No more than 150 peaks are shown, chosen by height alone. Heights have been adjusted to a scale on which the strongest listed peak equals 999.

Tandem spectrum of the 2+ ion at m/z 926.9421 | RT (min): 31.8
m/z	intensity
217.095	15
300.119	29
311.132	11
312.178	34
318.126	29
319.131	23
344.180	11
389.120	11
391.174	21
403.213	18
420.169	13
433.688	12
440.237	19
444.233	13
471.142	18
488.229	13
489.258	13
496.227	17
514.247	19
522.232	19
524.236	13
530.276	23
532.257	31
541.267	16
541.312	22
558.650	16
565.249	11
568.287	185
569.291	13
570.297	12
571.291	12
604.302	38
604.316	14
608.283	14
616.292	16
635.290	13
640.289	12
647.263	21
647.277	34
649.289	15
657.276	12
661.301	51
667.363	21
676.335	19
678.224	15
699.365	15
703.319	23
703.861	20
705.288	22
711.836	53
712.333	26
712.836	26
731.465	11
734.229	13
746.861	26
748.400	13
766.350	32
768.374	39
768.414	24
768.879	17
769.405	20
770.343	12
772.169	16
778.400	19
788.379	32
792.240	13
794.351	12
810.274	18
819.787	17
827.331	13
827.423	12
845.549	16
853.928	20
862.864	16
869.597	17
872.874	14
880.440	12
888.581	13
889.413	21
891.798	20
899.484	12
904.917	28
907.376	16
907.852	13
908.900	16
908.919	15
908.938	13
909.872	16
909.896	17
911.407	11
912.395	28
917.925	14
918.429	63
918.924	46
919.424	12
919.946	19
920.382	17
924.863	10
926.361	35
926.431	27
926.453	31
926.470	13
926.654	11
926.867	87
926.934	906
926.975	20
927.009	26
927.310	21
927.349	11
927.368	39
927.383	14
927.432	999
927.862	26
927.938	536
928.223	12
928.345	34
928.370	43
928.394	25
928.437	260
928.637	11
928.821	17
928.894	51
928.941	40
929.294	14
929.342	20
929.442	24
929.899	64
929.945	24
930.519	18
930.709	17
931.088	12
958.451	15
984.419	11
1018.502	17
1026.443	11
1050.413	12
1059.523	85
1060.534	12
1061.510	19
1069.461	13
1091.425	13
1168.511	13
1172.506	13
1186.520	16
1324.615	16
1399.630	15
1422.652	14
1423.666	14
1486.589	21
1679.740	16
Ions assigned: 300.119 b3-18 | 312.178 y2 | 318.126 b3 | 344.180 internal-TEL | 440.237 y3 | 514.247 b5-18 | 530.276 y8^2 | 532.257 b5 | 568.287 y4 | 569.291 y4+i | 647.277 b6 | 661.301 y10^2 | 667.363 y5 | 703.319 y11-17^2 | 711.836 y11^2 | 712.333 y11^2+i | 712.836 y11^2+2i | 768.374 y12^2 | 768.414 y6 | 768.879 y12^2+i | 794.351 b7 | 917.925 p-18^2 | 918.429 p-17^2 | 918.924 p-17^2+i | 919.424 p-17^2+2i | 926.934 p^2 | 1059.523 y8 | 1060.534 y8+i | 1168.511 b10-18 | 1186.520 b10 | 1422.652 y11 | 1423.666 y11+i
Proposed peptides:
1) STELTN(+0.98)FYQTVQQHR - 95%
Modified residues: deamidation on N6 | Monoisotopic mass: 1851.8751 Da | Share of listed intensity explained: 32% | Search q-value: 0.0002 | Order not fixed by the main ion series: S1-E3, Y8-Q9, H14-R15

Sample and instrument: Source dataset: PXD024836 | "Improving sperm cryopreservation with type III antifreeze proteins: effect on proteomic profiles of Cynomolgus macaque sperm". Conditions of this sample: organism: Macaca fascicularis; material: sperm. enzyme=trypsin. Mass spectrometer used: timsTOF Pro.